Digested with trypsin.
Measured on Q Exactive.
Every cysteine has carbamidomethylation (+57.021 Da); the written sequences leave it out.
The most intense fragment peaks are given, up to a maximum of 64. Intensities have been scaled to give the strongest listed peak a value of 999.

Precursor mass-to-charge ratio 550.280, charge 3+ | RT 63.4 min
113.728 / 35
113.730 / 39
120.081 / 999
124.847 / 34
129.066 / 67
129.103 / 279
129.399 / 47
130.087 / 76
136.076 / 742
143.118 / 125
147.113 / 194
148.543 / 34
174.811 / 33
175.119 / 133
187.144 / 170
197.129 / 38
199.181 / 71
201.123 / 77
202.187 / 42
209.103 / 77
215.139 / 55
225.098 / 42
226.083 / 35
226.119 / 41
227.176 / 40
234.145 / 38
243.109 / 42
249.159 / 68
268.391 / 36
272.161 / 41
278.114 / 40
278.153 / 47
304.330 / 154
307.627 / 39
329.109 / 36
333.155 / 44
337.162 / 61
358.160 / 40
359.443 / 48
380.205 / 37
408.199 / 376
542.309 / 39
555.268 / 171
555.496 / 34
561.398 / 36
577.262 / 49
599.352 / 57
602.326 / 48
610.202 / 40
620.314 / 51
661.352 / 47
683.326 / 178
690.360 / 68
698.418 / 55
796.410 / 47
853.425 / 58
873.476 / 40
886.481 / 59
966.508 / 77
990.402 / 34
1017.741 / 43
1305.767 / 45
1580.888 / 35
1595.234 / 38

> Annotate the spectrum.
- y1, 147.11
- y2, 278.15
- y6, 690.36
- y7, 853.43
- y8, 966.51
- b2, 209.10
- b4, 337.16
- b5, 408.20
- b6, 555.27
- b7, 683.33
- b8, 796.41
- y1-18, 129.10
- y1-17, 130.09
- a5, 380.21
- internal-AG, 129.07
- internal-NQ, 243.11
- internal-YN, 278.11
- immonium F, 120.08
- immonium Y, 136.08

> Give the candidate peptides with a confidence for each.
HAGAAFQLYNQGIMK (0.99)

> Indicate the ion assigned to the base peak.
m/z 120.081 is due to immonium F, that is, the immonium ion of phenylalanine.